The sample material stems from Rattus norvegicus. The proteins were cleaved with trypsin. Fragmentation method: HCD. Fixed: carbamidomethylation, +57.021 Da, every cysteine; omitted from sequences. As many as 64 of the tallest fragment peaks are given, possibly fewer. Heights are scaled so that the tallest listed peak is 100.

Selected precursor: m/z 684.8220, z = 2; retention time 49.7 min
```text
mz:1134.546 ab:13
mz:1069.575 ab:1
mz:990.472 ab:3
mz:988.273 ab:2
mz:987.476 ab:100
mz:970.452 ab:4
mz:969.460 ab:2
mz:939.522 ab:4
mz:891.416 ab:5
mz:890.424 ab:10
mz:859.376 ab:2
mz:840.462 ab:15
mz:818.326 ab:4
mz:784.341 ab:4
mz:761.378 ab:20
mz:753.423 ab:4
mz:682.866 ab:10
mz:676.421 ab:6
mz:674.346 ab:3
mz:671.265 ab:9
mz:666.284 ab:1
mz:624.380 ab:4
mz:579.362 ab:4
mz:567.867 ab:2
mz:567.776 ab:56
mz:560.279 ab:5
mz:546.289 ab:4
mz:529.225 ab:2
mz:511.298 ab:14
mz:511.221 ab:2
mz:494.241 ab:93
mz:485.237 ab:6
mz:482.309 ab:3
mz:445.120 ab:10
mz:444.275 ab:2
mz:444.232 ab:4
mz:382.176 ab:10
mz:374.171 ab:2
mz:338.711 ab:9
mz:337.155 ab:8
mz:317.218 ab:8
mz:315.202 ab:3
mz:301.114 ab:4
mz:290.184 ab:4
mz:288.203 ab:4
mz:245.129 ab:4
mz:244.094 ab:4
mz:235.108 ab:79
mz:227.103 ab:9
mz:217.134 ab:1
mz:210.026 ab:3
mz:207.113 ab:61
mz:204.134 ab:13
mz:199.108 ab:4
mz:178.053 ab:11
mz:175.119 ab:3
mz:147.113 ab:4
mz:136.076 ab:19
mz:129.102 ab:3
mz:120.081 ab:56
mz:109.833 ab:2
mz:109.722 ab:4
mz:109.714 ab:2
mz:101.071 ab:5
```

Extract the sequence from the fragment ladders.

The precursor appears at m/z 684.8220 with charge 2+; its neutral mass is 1367.629 Da.

From a start of water plus a proton (19.018), the y ions read from the C-terminal end:
y1 147.113: +128.095 = K
y2 204.134: +57.021 = G
y3 317.218: +113.084 = L/I
y5 546.289: +229.071 = a gap, perhaps D + N
y6 674.346: +128.057 = Q
y7 761.378: +87.032 = S
y8 890.424: +129.046 = E
y9 987.476: +97.052 = P
y10 1134.546: +147.070 = F
From the final y ion to the full peptide (MH+): 234.09 = a gap, perhaps A + Y, or F + S

In the b series, reading runs from the N-terminus and begins at a proton (1.007):
b2 235.108: +234.101 = a gap, perhaps A + Y, or F + S, or H + P
b3 382.176: +147.068 = F

Result: <234.101>FPESQ<229.071>LGK, incomplete where a mass is shown. L stands for leucine or isoleucine, which have the same mass.

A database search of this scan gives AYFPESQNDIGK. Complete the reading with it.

AY accounts for the 234.101 gap (calc. 234.100).
ND accounts for the 229.071 gap (calc. 229.070).
The peptide's calculated mass is 1367.636 Da.

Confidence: 99%
Marked peaks: 147.113 y1+ +K | 204.134 y2+ +G | 317.218 y3+ +I | 546.289 y5+ +ND | 674.346 y6+ +Q | 761.378 y7+ +S | 890.424 y8+ +E | 987.476 y9+ +P | 494.241 y9++ | 1134.546 y10+ +F | 567.776 y10++ | 235.108 b2+ +AY | 382.176 b3+ +F | 129.102 y1-H2O+ | 969.460 y9-H2O+ | 970.452 y9-NH3+ | 485.237 y9-H2O++ | 207.113 a2+ | 199.108 PE-CO internal | 217.134 FP-CO internal | 227.103 PE internal | 245.129 FP internal | 374.171 FPE internal | 671.265 PESQND internal | 101.071 Q immonium | 120.081 F immonium | 136.076 Y immonium